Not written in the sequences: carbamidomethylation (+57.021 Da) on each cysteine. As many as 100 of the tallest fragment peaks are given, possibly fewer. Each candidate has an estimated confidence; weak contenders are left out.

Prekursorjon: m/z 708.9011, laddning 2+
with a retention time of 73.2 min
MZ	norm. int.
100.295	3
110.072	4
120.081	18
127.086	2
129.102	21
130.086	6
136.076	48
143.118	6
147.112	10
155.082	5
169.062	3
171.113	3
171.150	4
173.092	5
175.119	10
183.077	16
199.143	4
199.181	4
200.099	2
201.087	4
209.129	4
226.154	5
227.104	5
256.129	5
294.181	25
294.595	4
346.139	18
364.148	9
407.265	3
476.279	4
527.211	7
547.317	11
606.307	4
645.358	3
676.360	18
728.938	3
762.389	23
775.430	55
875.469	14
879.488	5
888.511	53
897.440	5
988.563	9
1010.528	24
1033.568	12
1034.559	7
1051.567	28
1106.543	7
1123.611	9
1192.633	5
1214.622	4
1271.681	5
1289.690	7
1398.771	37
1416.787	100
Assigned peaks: y1+ (147.112), y2+ (294.181), y3+ (407.265), y9+ (1033.568), b2+ (226.154), b9+ (879.488), b10+ (1010.528), b11+ (1123.611), y1-H2O+ (129.102), y1-NH3+ (130.086), b2-NH3+ (209.129), precursor+ (1416.787), F immonium (120.081)
Top candidate: KPGTPEVGLMIFK, 99%
PTMs: none | Elemental formula: C66H109N15O17S | Calculated mass: 1415.7847 Da | Precursor error: +2.1 ppm | Share of listed intensity explained: 34% | Backbone bonds with an ion: 6 of 12 | Protein's organism: Drosophila melanogaster | Precursor neutral mass: 1415.788 Da

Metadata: The sample was sourced from Drosophila melanogaster. Conditions of this sample: strain: w1118; material: sperm from seminal vesicles; time: 7 days old; medium: cornmeal medium. The digest was prepared with trypsin. Instrument | Q Exactive.